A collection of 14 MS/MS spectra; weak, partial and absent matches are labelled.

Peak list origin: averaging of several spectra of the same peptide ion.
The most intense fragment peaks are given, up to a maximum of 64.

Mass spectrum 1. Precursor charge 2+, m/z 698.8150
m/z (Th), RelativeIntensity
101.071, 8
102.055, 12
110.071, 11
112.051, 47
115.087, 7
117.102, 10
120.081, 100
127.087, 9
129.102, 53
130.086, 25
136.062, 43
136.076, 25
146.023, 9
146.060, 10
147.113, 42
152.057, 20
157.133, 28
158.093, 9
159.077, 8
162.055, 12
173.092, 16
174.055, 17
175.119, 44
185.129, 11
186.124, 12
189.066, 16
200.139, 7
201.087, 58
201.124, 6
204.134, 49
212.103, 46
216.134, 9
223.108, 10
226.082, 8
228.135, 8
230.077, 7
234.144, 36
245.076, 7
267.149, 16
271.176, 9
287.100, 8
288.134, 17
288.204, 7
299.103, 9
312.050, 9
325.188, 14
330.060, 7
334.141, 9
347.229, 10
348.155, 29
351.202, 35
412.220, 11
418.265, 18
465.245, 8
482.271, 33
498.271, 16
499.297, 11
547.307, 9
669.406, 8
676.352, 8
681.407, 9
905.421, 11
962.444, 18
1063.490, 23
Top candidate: VW(+47.98)TGGGDEEALSK
Match confidence: high
Chemical formula: C58H89N15O25; Bonds covered: 9 of 12
Labelled peaks: 147.113 [y1], 234.144 [y2], 347.229 [y3], 418.265 [y4], 547.307 [y5], 676.352 [y6], 905.421 [y9], 962.444 [y10], 1063.490 [y11], 334.141 [b2], 129.102 [y1-H2O], 130.086 [y1-NH3], 216.134 [y2-H2O], 102.055 [immonium E]

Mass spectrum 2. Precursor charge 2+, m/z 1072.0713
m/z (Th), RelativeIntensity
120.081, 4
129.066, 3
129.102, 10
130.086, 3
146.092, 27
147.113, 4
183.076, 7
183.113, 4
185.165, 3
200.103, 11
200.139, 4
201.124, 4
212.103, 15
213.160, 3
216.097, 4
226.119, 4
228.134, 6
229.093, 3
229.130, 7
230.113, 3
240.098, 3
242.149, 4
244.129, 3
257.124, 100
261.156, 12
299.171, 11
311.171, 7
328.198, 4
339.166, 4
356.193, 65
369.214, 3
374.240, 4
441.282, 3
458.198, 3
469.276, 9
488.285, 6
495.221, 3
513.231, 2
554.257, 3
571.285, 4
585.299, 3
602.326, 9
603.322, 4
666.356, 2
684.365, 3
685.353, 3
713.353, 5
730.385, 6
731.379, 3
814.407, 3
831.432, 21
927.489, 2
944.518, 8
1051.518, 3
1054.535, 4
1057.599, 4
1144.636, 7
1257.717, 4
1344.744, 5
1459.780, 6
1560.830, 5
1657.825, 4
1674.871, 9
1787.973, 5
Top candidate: (+58.01)-AQVINTNSLSLITQNNINK
Match confidence: high
Chemical formula: C90H155N27O33; Bonds covered: 13 of 18
Labelled peaks: 147.113 [y1], 261.156 [y2], 374.240 [y3], 488.285 [y4], 602.326 [y5], 730.385 [y6], 831.432 [y7], 944.518 [y8], 1057.599 [y9], 1144.636 [y10], 1257.717 [y11], 1344.744 [y12], 685.353 [b6], 129.102 [y1-H2O], 130.086 [y1-NH3], 244.129 [y2-NH3], 585.299 [y5-NH3], 713.353 [y6-NH3], 814.407 [y7-NH3], 927.489 [y8-NH3], 240.098 [b2-H2O], 339.166 [b3-H2O], 230.113 [a2], 458.198 [internal TQNN], 603.322 [y5+i], 731.379 [y6+i]

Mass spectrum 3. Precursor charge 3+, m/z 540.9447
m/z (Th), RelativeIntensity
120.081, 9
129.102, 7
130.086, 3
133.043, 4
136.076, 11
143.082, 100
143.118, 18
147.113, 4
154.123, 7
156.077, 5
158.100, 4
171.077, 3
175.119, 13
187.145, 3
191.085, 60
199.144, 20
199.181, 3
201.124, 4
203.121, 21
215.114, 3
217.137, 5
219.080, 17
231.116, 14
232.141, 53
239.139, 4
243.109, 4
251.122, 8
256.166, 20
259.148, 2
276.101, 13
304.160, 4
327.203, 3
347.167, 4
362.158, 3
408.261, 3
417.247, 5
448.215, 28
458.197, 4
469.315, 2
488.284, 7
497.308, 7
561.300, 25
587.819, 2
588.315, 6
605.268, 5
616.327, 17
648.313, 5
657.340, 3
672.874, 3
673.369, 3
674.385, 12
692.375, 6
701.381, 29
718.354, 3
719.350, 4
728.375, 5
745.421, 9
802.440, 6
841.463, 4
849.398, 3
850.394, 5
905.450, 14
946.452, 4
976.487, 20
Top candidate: SMGLGK(+71.04)AC(+57.02)ALITDGR
Match confidence: high
Chemical formula: C66H117N21O22S2; Bonds covered: 12 of 14
Labelled peaks: 175.119 [y1], 232.141 [y2], 347.167 [y3], 448.215 [y4], 561.300 [y5], 674.385 [y6], 745.421 [y7], 905.450 [y8], 976.487 [y9], 588.315 [y10²⁺], 673.369 [y12²⁺], 219.080 [b2], 276.101 [b3], 215.114 [y2-NH3], 191.085 [a2], 133.043 [immonium C(cam)]

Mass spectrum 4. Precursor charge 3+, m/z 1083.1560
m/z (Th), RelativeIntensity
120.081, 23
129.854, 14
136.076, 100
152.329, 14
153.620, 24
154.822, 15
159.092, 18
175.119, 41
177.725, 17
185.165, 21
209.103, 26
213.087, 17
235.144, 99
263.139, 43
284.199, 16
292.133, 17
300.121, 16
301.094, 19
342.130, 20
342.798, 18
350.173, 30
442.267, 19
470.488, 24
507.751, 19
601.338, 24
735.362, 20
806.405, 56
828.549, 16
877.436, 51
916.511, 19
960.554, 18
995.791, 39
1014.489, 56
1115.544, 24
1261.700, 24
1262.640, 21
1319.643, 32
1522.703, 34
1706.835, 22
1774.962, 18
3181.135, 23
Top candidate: YVSPDEFDEMKAEALAMGF(+0.98)THAAC(+57.02)GPFVR
Match confidence: fairly high
Chemical formula: C144H211N35O45S3; Bonds covered: 9 of 28
Labelled peaks: 175.119 [y1], 735.362 [y6], 806.405 [y7], 877.436 [y8], 1014.489 [y9], 507.751 [y9²⁺], 1115.544 [y10], 1522.703 [y14], 995.791 [y27³⁺], 263.139 [b2], 350.173 [b3], 235.144 [a2], 209.103 [internal HA], 213.087 [internal PD], 300.121 [internal SPD], 342.130 [internal PDE], 120.081 [immonium F], 136.076 [immonium Y]

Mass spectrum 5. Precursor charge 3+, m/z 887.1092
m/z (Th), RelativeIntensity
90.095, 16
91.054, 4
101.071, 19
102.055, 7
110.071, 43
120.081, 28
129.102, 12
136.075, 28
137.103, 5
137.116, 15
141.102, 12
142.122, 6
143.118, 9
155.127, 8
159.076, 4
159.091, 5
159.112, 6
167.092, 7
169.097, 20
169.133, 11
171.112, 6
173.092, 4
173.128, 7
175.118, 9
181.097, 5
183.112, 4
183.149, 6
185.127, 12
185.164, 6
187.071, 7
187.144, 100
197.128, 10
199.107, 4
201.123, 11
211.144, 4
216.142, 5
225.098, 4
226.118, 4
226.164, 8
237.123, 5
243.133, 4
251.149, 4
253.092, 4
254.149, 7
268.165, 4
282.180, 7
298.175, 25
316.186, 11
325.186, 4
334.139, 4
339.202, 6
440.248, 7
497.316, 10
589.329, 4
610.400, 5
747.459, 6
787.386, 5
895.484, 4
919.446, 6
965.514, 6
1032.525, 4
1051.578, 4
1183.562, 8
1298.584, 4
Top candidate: TLTISDN(+0.98)GVGMTR(+0.98)DEVIDHLGTIAK(+0.98)
Match confidence: low
Labelled peaks: 110.071 [y2²⁺], 316.186 [b3], 201.123 [y2-H2O], 197.128 [b2-H2O], 298.175 [b3-H2O], 187.144 [a2], 102.055 [immonium E]

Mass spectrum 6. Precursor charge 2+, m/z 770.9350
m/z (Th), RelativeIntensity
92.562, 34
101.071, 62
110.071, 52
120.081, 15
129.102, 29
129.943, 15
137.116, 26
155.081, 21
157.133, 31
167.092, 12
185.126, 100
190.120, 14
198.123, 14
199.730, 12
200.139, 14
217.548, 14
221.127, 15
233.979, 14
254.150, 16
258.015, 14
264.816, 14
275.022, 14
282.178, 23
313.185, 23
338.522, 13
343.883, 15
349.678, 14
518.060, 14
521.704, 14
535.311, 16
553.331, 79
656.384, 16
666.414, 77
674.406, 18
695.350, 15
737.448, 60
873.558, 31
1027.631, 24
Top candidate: ALQAM(+57.02)K(+57.02)AIPGTIR(+57.02)
Match confidence: low
Labelled peaks: 185.126 [b2], 313.185 [b3], 157.133 [a2], 101.071 [immonium Q]

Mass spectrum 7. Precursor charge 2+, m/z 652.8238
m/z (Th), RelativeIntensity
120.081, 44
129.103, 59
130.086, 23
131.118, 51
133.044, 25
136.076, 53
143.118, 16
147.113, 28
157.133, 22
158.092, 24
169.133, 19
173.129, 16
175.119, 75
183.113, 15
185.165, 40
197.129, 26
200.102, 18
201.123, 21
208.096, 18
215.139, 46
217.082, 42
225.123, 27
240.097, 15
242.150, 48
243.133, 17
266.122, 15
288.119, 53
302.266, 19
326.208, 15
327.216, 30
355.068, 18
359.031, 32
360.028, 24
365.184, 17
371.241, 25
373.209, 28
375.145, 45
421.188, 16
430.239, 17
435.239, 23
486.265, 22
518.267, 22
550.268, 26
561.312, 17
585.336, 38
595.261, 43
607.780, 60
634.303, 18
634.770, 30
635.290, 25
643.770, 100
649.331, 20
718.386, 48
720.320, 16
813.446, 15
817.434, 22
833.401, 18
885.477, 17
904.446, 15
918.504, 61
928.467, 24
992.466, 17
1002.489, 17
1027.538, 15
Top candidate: ELASALEM(+15.99)APEK
Match confidence: fairly high
Chemical formula: C55H93N13O21S; Bonds covered: 6 of 11
Labelled peaks: 147.113 [y1], 373.209 [y3], 720.320 [y6], 833.401 [y7], 904.446 [y8], 243.133 [b2], 585.336 [b6], 129.103 [y1-H2O], 130.086 [y1-NH3], 225.123 [b2-H2O], 215.139 [a2]

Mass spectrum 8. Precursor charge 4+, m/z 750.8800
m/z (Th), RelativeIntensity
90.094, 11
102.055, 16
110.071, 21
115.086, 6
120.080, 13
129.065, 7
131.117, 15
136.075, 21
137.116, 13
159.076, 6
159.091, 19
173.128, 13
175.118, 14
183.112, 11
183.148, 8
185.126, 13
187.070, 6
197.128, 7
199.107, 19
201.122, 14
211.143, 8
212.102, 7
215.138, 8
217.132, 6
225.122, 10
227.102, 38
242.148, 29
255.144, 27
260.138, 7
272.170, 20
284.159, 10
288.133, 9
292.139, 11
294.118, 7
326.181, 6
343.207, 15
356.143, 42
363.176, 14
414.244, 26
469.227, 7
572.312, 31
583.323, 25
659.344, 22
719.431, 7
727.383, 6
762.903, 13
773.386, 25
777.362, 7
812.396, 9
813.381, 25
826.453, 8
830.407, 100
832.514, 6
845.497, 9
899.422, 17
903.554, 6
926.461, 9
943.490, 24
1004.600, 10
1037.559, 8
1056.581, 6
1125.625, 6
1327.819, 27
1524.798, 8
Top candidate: ISTWLELM(+15.99)KADGINPEELLGDSSAAAPR
Match confidence: fairly high
Could also be: ISTW(+15.99)LELMKADGINPEELLGDSSAAAPR (very low)
Chemical formula: C130H210N34O45S; Bonds covered: 7 of 27
Labelled peaks, assuming the first: 175.118 [y1], 272.170 [y2], 343.207 [y3], 414.244 [y4], 572.312 [y6], 659.344 [y7], 201.122 [b2], 255.144 [y2-NH3], 326.181 [y3-NH3], 813.381 [y9-H2O], 926.461 [y10-H2O], 183.112 [b2-H2O], 284.159 [b3-H2O], 583.323 [b5-H2O], 1125.625 [b10-CH4SO], 1524.798 [b14-CH4SO], 173.128 [a2], 356.143 [internal PEE], 469.227 [internal PEEL], 102.055 [immonium E], 159.091 [immonium W]

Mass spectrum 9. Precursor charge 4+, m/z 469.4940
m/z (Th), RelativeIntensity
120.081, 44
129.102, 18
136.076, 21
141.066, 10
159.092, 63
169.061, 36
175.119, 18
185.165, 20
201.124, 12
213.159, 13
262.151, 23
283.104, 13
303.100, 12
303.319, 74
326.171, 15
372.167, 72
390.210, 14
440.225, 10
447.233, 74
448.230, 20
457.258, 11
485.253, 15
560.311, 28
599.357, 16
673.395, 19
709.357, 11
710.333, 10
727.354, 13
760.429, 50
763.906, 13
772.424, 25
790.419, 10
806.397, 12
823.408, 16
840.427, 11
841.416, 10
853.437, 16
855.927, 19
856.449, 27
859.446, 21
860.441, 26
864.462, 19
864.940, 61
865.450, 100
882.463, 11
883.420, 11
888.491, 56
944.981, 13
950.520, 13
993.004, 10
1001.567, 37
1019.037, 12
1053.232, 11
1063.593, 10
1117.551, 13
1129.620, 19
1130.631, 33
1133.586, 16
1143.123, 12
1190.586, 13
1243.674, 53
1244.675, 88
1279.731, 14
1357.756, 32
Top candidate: M(+15.99)ANWLNQLQSLLGQSR
Match confidence: fairly high
Could also be: MANW(+15.99)LNQLQSLLGQSR (very low)
Chemical formula: C80H131N25O25S; Bonds covered: 12 of 15
Labelled peaks, assuming the first: 175.119 [y1], 262.151 [y2], 390.210 [y3], 447.233 [y4], 560.311 [y5], 673.395 [y6], 760.429 [y7], 888.491 [y8], 1001.567 [y9], 1129.620 [y10], 1243.674 [y11], 864.462 [y15²⁺], 372.167 [internal ANW], 485.253 [internal ANWL], 159.092 [immonium W], 448.230 [y4+i]

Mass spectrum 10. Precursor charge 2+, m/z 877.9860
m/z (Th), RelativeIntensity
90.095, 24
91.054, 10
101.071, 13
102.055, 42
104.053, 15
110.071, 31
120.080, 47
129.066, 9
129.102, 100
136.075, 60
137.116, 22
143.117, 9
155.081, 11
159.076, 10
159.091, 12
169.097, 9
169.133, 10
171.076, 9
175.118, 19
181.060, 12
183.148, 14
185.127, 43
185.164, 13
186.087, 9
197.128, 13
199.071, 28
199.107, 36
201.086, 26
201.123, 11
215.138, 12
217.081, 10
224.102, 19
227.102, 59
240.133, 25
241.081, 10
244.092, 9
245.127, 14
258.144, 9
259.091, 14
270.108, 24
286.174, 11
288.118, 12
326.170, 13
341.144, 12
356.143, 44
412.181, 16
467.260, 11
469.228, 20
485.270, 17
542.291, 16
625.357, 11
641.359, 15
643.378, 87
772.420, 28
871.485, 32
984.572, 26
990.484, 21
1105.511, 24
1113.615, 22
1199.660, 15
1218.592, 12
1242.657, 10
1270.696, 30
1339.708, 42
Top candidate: GGEKIAAEEIENLLLR
Match confidence: fairly high
Chemical formula: C76H131N21O26; Bonds covered: 4 of 15
Labelled peaks: 175.118 [y1], 1199.660 [y10], 1270.696 [y11], 244.092 [b3], 485.270 [b5], 467.260 [b5-H2O], 102.055 [immonium E]

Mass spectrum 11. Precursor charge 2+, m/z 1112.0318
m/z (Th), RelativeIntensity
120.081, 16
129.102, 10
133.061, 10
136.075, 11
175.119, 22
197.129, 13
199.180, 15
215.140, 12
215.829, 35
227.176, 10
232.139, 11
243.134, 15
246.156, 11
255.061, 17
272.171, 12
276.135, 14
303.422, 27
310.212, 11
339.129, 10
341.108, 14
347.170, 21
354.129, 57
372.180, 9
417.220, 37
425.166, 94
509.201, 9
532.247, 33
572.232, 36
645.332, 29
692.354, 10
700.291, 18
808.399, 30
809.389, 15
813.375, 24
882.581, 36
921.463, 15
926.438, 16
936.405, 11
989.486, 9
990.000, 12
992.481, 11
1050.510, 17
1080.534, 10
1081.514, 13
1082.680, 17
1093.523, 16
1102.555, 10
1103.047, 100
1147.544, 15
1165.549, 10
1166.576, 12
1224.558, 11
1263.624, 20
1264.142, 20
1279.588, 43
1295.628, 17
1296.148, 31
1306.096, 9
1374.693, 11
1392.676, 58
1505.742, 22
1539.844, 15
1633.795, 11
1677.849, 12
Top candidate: (+42.01)-DDVAFQIINDELYLDGNAR
Match confidence: high
Chemical formula: C97H147N25O35; Bonds covered: 11 of 18
Labelled peaks: 175.119 [y1], 246.156 [y2], 417.220 [y4], 532.247 [y5], 645.332 [y6], 808.399 [y7], 1050.510 [y9], 1165.549 [y10], 1279.588 [y11], 1392.676 [y12], 1505.742 [y13], 1147.544 [y10-H2O], 255.061 [b2-H2O], 354.129 [b3-H2O], 425.166 [b4-H2O], 572.232 [b5-H2O], 700.291 [b6-H2O], 813.375 [b7-H2O], 199.180 [internal II-CO], 215.140 [internal EL-CO], 227.176 [internal II], 243.134 [internal EL], 276.135 [internal FQ], 347.170 [internal AFQ], 120.081 [immonium F], 136.075 [immonium Y]

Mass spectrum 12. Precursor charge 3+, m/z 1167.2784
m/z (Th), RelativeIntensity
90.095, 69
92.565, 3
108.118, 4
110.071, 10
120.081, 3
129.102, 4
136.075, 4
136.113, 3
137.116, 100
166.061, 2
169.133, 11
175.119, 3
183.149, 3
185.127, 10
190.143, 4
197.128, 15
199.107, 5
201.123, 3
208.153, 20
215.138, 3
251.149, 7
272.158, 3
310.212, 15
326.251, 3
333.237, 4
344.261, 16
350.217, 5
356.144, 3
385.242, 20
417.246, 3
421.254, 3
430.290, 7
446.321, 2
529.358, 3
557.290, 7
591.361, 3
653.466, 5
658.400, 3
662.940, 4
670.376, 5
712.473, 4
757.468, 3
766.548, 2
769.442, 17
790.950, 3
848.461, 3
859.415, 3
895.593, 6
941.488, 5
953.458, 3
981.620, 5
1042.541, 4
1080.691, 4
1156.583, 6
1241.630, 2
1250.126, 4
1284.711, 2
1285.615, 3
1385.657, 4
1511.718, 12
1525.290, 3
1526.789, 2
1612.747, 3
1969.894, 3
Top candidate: AK(+8.01)PVLLEPIMKVEVET(+203.08)PEENTGDVIGDLSR(+10.01)
Match confidence: fairly high
Chemical formula: C139[13C]12H253N31[15N]6O54S; Bonds covered: 12 of 29
Labelled peaks: 185.127 [y1], 272.158 [y2], 385.242 [y3], 557.290 [y5], 670.376 [y6], 769.442 [y7], 941.488 [y9], 1042.541 [y10], 1156.583 [y11], 1285.615 [y12], 1511.718 [y14], 208.153 [b2], 190.143 [b2-H2O], 310.212 [internal PVL], 333.237 [internal K(+8.01)PV], 356.144 [internal PEE], 446.321 [internal K(+8.01)PVL]

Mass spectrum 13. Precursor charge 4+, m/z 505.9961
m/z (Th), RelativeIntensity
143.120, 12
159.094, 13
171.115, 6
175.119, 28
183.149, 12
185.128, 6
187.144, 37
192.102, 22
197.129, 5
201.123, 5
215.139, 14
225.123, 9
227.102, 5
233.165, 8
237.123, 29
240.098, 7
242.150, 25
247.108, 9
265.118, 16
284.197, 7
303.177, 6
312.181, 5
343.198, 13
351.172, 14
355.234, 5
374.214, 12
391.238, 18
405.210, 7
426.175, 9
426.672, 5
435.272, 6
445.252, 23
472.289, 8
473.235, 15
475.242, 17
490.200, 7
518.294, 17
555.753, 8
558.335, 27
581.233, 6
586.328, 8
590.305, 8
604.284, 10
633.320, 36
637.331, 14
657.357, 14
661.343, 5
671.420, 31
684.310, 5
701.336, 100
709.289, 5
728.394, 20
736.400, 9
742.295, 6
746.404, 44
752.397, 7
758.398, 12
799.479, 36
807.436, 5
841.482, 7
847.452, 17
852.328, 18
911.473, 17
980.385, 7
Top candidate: LQQN(+0.98)SSHWQPLPEYHR
Match confidence: very low
Could also be: LQQ(+0.98)NSSHWQPLPEYHR (very low); LQQNSSHWQ(+0.98)PLPEYHR (very low); IQQN(+0.98)SSHWQPLPEYHR (very low)
Labelled peaks, assuming the first: 175.119 [y1], 312.181 [y2], 475.242 [y3], 604.284 [y4], 701.336 [y5], 351.172 [y5²⁺], 911.473 [y7], 242.150 [b2], 555.753 [b9²⁺], 684.310 [y5-NH3], 225.123 [b2-NH3], 159.094 [immonium W]

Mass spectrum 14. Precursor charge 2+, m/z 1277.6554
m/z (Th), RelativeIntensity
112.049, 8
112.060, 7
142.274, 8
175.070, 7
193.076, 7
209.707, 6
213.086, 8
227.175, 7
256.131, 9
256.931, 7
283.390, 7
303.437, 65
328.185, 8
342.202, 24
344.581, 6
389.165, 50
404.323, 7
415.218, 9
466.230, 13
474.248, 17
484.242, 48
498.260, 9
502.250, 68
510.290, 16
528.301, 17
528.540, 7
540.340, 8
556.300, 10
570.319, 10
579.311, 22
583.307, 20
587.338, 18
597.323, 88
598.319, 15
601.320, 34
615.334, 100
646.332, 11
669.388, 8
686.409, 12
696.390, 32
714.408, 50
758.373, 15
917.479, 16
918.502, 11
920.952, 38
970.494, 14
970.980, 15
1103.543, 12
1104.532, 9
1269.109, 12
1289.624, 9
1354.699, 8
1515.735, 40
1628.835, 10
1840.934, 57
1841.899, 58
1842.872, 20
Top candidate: SSVDILVPDLPESVADATVATW(+3.99)HK
Match confidence: high
Chemical formula: C113H180N28O39; Bonds covered: 12 of 23
Labelled peaks: 474.248 [y3], 646.332 [y5], 917.479 [y8], 1103.543 [y10], 1289.624 [y12], 1515.735 [y14], 758.373 [y14²⁺], 1628.835 [y15], 1840.934 [y17], 920.952 [y17²⁺], 970.494 [y18²⁺], 175.070 [b2], 389.165 [b4], 502.250 [b5], 615.334 [b6], 714.408 [b7], 256.131 [b3-H2O], 484.242 [b5-H2O], 597.323 [b6-H2O], 696.390 [b7-H2O], 587.338 [a6], 686.409 [a7], 1269.109 [parent-NH3²⁺], 213.086 [internal PD], 227.175 [internal IL], 328.185 [internal VDI], 342.202 [internal DIL], 415.218 [internal SVDI], 598.319 [b6-H2O+i], 970.980 [y18²⁺+i], 1104.532 [y10+i]

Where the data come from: The sample is from Escherichia coli. The experiment used HCD for fragmentation.